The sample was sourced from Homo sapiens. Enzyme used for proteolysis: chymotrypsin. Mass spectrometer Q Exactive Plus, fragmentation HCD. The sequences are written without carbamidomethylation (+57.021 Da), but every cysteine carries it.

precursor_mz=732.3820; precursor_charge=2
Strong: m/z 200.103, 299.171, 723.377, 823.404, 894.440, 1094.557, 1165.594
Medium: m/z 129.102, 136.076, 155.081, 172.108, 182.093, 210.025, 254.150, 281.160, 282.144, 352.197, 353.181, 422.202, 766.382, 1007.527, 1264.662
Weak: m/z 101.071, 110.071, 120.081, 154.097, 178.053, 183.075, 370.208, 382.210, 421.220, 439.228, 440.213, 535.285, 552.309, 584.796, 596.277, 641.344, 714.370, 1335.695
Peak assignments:
  101.071 a1
  136.076 imm. Y
  172.108 a2
  182.093 b2-H2O
  183.075 b2-NH3
  200.103 b2
  281.160 b3-H2O
  282.144 b3-NH3
  299.171 b3
  352.197 b4-H2O
  353.181 b4-NH3
  370.208 b4
  439.228 b5-H2O
  440.213 b5-NH3
  552.309 b6-H2O
  596.277 y5
  723.377 parent-H2O²⁺
  766.382 y7
  823.404 y8
  894.440 y9
  1007.527 y10
  1094.557 y11
  1165.594 y12
  1264.662 y13
  1335.695 y14
First choice: QAVASIAGGIRNGSY (confidence 99%)
Modified residues: none | Mass error: -2.3 ppm | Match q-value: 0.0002 | Residues whose order the peaks leave open: G9-I10, R11-Y15